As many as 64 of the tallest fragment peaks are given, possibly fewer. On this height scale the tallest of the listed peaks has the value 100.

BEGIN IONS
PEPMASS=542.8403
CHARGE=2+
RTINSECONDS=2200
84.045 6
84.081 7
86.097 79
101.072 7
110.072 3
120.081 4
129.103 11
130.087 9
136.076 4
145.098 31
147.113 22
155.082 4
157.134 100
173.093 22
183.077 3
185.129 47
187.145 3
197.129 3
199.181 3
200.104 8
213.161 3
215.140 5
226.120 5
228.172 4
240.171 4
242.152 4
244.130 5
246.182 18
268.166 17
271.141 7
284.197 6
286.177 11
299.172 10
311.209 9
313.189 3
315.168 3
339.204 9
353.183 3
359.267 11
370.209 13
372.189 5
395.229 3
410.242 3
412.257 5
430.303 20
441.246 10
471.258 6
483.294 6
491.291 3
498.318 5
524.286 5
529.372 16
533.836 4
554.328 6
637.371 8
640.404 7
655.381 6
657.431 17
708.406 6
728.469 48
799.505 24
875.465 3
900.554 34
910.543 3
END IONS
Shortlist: {"ALTAAQVAIVK": "99%"}
Elemental formula: C49H89N13O14 | Calculated monoisotopic mass: 1083.6652 Da | Precursor error: +0.8 ppm | Intensity explained: 89% | Bond coverage: 9 of 10 | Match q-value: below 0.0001 | Protein: nitric oxide dioxygenase (FUG_LOCUS72955, A0A2H3GE14) | Location: 2-12 | Order not shown by the fragments: A1-L2
Peak identities:
* 147.113 = y1 +K
* 246.182 = y2 +V
* 359.267 = y3 +I
* 430.303 = y4 +A
* 529.372 = y5 +V
* 657.431 = y6 +Q
* 728.469 = y7 +A
* 799.505 = y8 +A
* 900.554 = y9 +T
* 185.129 = b2 +AL
* 286.177 = b3 +T
* 655.381 = b7
* 129.103 = y1-H2O
* 130.087 = y1-NH3
* 228.172 = y2-H2O
* 640.404 = y6-NH3
* 498.318 = y10-H2O(2+)
* 268.166 = b3-H2O
* 339.204 = b4-H2O
* 410.242 = b5-H2O
* 637.371 = b7-H2O
* 708.406 = b8-H2O
* 157.134 = a2
* 533.836 = parent-H2O(2+)
* 145.098 = internal TA-CO
* 155.082 = internal TA-H2O
* 173.093 = internal TA
* 187.145 = internal LT-CO
* 197.129 = internal LT-H2O
* 200.104 = internal AQ
* 213.161 = internal IV
* 215.140 = internal LT
* 226.120 = internal TAA-H2O
* 244.130 = internal TAA
* 271.141 = internal AAQ
* 284.197 = internal VAI
* 299.172 = internal AQV
* 370.209 = internal AAQV
* 372.189 = internal TAAQ
* 412.257 = internal QVAI
* 84.045 = immonium Q-NH3
* 84.081 = immonium K-NH3
* 86.097 = immonium L/I
* 101.072 = immonium Q

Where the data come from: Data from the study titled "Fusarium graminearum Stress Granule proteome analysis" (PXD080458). Species sampled: Fusarium graminearum. Sample details: extract: stress granule-enriched fraction. Cleavage enzyme: trypsin. Acquisition was done on Q Exactive.